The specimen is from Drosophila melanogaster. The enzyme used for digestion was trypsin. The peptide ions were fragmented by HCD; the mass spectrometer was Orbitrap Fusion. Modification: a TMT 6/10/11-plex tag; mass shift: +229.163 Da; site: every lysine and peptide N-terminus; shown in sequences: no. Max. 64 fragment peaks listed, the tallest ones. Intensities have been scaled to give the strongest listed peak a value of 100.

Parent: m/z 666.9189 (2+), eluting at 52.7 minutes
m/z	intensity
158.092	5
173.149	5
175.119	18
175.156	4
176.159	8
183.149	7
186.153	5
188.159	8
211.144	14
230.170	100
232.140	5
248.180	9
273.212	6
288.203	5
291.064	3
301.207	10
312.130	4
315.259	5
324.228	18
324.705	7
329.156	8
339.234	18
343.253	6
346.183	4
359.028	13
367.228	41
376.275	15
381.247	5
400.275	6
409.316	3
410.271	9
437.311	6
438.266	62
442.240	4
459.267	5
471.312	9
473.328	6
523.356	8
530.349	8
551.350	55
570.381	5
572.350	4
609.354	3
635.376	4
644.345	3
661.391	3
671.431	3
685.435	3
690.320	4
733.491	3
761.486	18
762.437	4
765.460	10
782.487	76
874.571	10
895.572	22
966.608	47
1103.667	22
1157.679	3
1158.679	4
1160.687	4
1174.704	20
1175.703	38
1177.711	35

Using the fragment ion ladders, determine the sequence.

The uncharged mass of the precursor at m/z 666.9189 (2+) is 1331.823 Da.

Stepping through the y ions from the C-terminus, beginning from water plus a proton (19.018):
y1 175.119: +156.101 = R
y2 232.140: +57.021 = G
y3 346.183: +114.043 = N
y4 459.267: +113.084 = L/I
y5 572.350: +113.083 = L/I
y6 685.435: +113.085 = L/I
y7 782.487: +97.052 = P
y8 895.572: +113.085 = L/I
y9 966.608: +71.036 = A
Last y ion to whole peptide (MH+): 366.22 = H with the terminal +229.16

b series, reading in from the N-terminus, initial value a proton (1.007):
b1 367.228: +366.221 = H with the terminal +229.16
b2 438.266: +71.038 = A
b3 551.350: +113.084 = L/I
b5 761.486: +210.136 = a gap (could be L/I + P, in either order)
b6 874.571: +113.085 = L/I

The match is HAIPIIINGR (calculated mass 1331.824 Da). The masses do not tell L from I, so that choice is not read from the ladders.

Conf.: 99%
Explained peaks: [(175.119, "y1"), (232.140, "y2"), (346.183, "y3"), (459.267, "y4"), (572.350, "y5"), (685.435, "y6"), (782.487, "y7"), (895.572, "y8"), (966.608, "y9"), (367.228, "b1"), (438.266, "b2"), (551.350, "b3"), (761.486, "b5"), (381.247, "b5++"), (874.571, "b6"), (158.092, "y1-NH3"), (329.156, "y3-NH3"), (442.240, "y4-NH3"), (765.460, "y7-NH3"), (339.234, "a1"), (410.271, "a2"), (523.356, "a3"), (733.491, "a5"), (183.149, "IP-CO internal"), (211.144, "IP internal"), (324.228, "IPI internal"), (437.311, "IPII internal"), (230.170, "tag ion")]